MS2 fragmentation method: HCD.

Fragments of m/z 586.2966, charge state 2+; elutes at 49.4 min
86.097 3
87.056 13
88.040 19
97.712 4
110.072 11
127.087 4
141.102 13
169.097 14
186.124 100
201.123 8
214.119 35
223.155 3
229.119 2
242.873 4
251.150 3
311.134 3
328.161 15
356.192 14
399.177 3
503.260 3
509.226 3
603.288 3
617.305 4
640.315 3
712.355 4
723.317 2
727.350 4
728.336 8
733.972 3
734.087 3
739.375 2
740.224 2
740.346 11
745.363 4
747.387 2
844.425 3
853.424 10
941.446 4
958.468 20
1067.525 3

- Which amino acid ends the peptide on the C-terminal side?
  Serine, symbol S.

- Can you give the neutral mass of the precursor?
  The calculation (m/z − 1.00728) × 2 returns 1170.579 Da.

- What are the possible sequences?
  {"NVNVQNFHIS": "firm"}

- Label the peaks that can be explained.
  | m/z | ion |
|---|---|
| 356.192 | y3 |
| 503.260 | y4 |
| 617.305 | y5 |
| 745.363 | y6 |
| 844.425 | y7 |
| 958.468 | y8 |
| 214.119 | b2 |
| 328.161 | b3 |
| 88.040 | y1-18 |
| 201.123 | y2-18 |
| 727.350 | y6-18 |
| 728.336 | y6-17 |
| 941.446 | y8-17 |
| 311.134 | b3-17 |
| 87.056 | a1 |
| 186.124 | a2 |
| 223.155 | internal-HI-28 |
| 251.150 | internal-HI |
| 399.177 | internal-NFH |
| 86.097 | imm(L/I) |
| 110.072 | imm(H) |

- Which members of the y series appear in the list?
  y3, y4, y5, y6, y7 and y8.